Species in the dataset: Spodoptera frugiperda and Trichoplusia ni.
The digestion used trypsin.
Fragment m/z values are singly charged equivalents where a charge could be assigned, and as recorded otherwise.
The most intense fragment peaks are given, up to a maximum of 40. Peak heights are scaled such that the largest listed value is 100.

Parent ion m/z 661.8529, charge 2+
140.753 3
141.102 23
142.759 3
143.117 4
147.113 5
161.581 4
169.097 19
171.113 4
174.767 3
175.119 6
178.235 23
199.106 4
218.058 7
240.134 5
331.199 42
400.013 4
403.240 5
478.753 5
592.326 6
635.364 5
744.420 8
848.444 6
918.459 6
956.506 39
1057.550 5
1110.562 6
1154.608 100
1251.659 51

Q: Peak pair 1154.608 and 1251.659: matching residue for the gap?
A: The two peaks differ by 97.051; this matches proline (P), residue mass 97.053.

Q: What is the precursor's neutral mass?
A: 1321.691 Da, which is the difference m/z − 1.00728 multiplied by 2.

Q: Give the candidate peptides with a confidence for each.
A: APPTPDLLDVER [99%]

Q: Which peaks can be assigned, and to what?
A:
- a2, 141.102
- b2, 169.097
- internal PT-CO, 171.113
- y1, 175.119
- internal PT, 199.106
- y8(2+), 478.753
- y6, 744.420
- y8, 956.506
- y9, 1057.550
- y10, 1154.608
- y11, 1251.659